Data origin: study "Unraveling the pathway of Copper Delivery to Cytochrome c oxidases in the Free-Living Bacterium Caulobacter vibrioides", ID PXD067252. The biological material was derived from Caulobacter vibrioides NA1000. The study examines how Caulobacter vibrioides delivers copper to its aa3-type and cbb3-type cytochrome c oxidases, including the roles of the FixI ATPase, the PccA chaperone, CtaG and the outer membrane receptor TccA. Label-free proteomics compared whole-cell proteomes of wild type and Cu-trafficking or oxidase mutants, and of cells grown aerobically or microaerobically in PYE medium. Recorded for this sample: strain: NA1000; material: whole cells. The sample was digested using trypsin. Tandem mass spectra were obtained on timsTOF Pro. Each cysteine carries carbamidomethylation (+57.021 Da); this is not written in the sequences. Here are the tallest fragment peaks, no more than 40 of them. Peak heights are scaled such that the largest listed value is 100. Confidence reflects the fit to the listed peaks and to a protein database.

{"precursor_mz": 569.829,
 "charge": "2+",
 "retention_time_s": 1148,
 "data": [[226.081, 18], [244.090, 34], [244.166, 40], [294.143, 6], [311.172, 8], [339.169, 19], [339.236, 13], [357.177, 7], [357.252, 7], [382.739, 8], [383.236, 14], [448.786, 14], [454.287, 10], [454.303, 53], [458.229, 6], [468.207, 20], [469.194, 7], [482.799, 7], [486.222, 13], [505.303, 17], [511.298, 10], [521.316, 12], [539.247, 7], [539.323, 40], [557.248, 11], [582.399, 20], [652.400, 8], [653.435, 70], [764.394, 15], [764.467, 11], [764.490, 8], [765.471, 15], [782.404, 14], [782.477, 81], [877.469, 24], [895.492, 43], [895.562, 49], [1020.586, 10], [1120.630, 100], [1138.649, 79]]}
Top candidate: ENIEAKPIPK - 0.99
Monoisotopic mass: 1137.6394 Da; Explained intensity: 70%; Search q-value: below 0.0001; Protein: Acyl-CoA dehydrogenase (CCNA_02413, A0A0H3CC12); Protein positions: 195-204; Measured neutral mass: 1137.643 Da
Peak identities: b2-H2O (226.081); b2 (244.090); y2 (244.166); b3-H2O (339.169); b3 (357.177); y3 (357.252); y7-H2O++ (382.739); y4 (454.303); a4 (458.229); b4-H2O (468.207); b4-NH3 (469.194); b4 (486.222); y9++ (505.303); b5-H2O (539.247); y5 (582.399); y6 (653.435); b7-H2O (764.394); y7-H2O (764.467); b7 (782.404); y7 (782.477); b8-H2O (877.469); b8 (895.492); y8 (895.562); prec (1138.649)